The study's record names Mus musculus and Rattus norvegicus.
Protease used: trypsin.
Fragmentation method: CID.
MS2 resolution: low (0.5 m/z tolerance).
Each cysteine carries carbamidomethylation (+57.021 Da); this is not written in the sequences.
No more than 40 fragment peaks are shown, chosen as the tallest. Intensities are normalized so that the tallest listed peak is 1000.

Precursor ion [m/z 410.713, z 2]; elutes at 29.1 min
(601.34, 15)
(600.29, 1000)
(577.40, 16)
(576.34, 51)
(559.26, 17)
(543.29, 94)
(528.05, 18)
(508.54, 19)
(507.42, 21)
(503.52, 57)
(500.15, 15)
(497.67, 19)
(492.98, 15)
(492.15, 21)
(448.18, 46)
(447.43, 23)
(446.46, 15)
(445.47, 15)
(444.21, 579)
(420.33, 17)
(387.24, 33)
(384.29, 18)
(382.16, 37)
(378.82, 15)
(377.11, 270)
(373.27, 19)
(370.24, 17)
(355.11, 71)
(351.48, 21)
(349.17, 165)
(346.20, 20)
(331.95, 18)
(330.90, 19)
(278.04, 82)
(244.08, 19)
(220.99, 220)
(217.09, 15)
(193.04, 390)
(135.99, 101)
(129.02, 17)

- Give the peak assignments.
  444.21: y4; 543.29: y5 +V; 600.29: y6 +G; 382.16: y7²⁺ +Y; 220.99: b2 +GY; 278.04: b3 +G; 377.11: b4 +V; 448.18: b5 +A; 355.11: y3-H2O; 193.04: a2; 349.17: a4; 135.99: imm. Y; 601.34: y6 M+1

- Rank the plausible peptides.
  GYGVAT(+27.99)PK - 0.90